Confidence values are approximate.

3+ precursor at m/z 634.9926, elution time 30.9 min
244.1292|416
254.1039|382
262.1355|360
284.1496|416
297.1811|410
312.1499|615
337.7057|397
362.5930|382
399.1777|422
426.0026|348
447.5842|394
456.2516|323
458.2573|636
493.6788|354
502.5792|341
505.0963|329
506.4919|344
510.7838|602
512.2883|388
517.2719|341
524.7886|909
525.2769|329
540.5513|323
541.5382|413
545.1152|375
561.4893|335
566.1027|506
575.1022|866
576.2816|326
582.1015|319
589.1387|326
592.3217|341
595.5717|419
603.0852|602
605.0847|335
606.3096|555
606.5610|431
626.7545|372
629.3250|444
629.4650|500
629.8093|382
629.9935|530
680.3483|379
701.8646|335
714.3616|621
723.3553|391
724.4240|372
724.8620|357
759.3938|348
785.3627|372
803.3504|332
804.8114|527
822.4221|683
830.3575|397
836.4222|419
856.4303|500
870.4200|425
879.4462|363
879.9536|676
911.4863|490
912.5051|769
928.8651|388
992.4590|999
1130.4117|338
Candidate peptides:
#1 RPEKVIGMHYFSPVDK, probability 0.90
Formula: C87H135N23O23S
Mass error: -13.8 ppm
Observed mass: 1901.956 Da
Residues whose order the peaks leave open: R1-M8, F11-S12, P13-V14, D15-K16
Ion assignments:
y8: 992.4590
b9^2+: 524.7886
y4: 458.2573
b12-18^2+: 714.3616
b10^2+: 606.3096
b8: 911.4863
precursor-17^3+: 629.3250
b15-17^2+: 870.4200
y2-18: 244.1292
b12^2+: 723.3553
y2: 262.1355
b8^2+: 456.2516

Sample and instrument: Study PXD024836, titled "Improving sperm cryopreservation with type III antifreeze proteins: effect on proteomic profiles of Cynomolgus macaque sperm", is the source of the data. Experimental condition: organism: Macaca fascicularis; material: sperm. The digesting enzyme was trypsin. Instrument | timsTOF Pro.